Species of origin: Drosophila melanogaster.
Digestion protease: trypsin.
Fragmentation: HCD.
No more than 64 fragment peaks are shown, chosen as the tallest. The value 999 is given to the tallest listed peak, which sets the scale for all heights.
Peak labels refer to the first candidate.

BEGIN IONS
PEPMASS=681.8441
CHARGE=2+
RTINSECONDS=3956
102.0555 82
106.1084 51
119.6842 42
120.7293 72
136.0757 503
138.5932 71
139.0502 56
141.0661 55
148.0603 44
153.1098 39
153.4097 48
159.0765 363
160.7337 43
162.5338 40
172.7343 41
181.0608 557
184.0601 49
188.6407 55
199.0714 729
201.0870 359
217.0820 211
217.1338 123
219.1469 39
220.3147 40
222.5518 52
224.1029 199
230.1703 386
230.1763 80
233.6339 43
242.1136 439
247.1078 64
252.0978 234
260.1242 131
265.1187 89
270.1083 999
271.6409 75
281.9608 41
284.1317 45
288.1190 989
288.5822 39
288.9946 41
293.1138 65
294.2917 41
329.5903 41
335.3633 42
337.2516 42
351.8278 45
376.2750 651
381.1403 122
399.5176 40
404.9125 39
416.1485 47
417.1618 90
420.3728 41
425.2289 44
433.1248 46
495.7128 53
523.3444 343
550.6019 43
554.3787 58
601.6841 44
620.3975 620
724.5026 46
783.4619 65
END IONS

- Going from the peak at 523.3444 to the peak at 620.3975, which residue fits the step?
  The residue mass of proline (P) is 97.0528, which matches the gap of 97.0531.

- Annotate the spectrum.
  270.1083: b3-H2O, 288.1190: b3, 199.0714: b2-H2O, 376.2750: y1, 620.3975: y3, 136.0757: immonium Y, 230.1703: whole tag, 159.0765: SA internal, 201.0870: AE internal, 523.3444: y2, 217.0820: b2, 260.1242: a3, 417.1618: b4, 265.1187: EY-CO internal, 102.0555: a1, 293.1138: EY internal, 783.4619: y4, 141.0661: SA-H2O internal

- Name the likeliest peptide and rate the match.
  (+42.01)-SSAEYYPFK(+229.16)
Confidence in the match: near certain, 99%

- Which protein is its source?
  Annexin B9 (AnxB9, P22464), residues 2 to 10.

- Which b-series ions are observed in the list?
  b2, b3 and b4.

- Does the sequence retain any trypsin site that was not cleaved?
  The peptide contains none.